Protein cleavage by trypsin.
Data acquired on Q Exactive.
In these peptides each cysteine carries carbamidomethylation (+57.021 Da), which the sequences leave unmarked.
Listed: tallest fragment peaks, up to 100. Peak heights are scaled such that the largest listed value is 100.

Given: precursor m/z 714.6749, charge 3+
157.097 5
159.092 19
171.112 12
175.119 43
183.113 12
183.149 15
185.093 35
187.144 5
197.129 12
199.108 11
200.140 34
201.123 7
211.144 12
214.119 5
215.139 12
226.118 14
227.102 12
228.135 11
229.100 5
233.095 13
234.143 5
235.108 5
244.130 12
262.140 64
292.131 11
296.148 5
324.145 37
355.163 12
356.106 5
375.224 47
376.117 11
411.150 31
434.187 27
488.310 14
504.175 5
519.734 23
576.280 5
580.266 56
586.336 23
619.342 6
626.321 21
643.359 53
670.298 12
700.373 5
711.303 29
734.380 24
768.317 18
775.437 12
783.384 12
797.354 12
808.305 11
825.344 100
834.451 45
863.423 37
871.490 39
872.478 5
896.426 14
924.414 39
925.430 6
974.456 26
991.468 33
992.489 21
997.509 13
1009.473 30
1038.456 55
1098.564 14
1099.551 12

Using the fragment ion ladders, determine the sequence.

Precursor (3+) at m/z 714.6749: neutral mass 2141.003 Da.

Here is the y series, read from the C-terminus and starting from water plus a proton (19.018):
y2 262.140: +243.122 = a gap that may be D + K, or R + S (this step gives no order)
y3 375.224: +113.084 = L/I
y4 488.310: +113.086 = L/I
y5 619.342: +131.032 = M
y6 734.380: +115.038 = D
y7 863.423: +129.043 = E
y8 991.468: +128.045 = Q
Spacing between the final y ion and MH+: 1150.54 = residues left unassigned

b ions read from the N-terminal end; the starting point is a proton (1.007):
b2 324.145: +323.138 = a gap that may be H + W (this step gives no order)
b4 580.266: +256.121 = tentatively Q + Q
b5 711.303: +131.037 = M
b6 768.317: +57.014 = G
b7 825.344: +57.027 = G
b8 924.414: +99.070 = V
b9 1038.456: +114.042 = N

Across the two ladders, b 1038.456 to the complement of y 991.468: 113.09 = L/I

Sequence with mass gaps: {323.138}{256.121}MGGVNLQEDMLL{243.122}. L = Leu or Ile.

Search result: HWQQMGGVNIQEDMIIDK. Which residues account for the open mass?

- HW: calculated 323.138, observed 323.138
- QQ: calculated 256.117, observed 256.121
- DK: calculated 243.122, observed 243.122
Its calculated mass is 2141.003 Da, and the precursor gives 2141.003.

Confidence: 0.99
Marked peaks: b7 = 825.344, y2 = 262.140, b4 = 580.266, b9 = 1038.456, y3 = 375.224, b8 = 924.414, y7 = 863.423, b2 = 324.145, int NI-CO = 200.140, y8 = 991.468, b5 = 711.303, b3-H2O = 434.187, y8-NH3 = 974.456, y6 = 734.380, b9++ = 519.734, immonium W = 159.092, b6 = 768.317, y4 = 488.310, y2-H2O = 244.130, a7 = 797.354, b7-NH3 = 808.305, int EDM = 376.117, int NI = 228.135, y5 = 619.342, int VN = 214.119, b10++ = 576.280, int QEDM = 504.175, a2 = 296.148, int GV = 157.097